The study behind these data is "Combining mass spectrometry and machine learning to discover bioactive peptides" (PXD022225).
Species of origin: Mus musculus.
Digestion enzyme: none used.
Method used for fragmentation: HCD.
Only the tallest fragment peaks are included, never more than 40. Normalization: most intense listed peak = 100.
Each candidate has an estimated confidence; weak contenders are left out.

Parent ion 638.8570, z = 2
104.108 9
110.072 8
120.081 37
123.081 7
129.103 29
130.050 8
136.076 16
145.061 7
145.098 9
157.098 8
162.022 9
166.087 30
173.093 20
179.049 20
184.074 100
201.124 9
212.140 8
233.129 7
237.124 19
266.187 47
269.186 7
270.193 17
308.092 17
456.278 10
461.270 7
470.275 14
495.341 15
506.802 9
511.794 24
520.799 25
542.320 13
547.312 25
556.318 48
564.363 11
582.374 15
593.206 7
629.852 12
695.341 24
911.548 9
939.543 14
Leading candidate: RLPKSPPYTAF
Chance of being right: 99%
Not ruled out: none found
Chemical formula: C61H93N15O15
Calculated monoisotopic mass: 1275.6976 Da
Mass error: +1.5 ppm
Matched intensity: 54%
Bonds covered: 6 of 10
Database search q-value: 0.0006
Measured neutral mass: 1275.699 Da
Residues whose order the peaks leave open: R1-L2, P3-K4, P6-Y8
Peaks accounted for: imm(F) at 120.081, imm(Y) at 136.076, internal TA-CO at 145.098, y1 at 166.087, internal TA at 173.093, y2 at 237.124, b2 at 270.193, b8-H2O 2+ at 461.270, b8 2+ at 470.275, b4 at 495.341, b9-H2O 2+ at 511.794, b9 2+ at 520.799, b10-H2O 2+ at 547.312, b10 2+ at 556.318, b5-H2O at 564.363, b5 at 582.374, p-H2O 2+ at 629.852, y6 at 695.341, a8 at 911.548, b8 at 939.543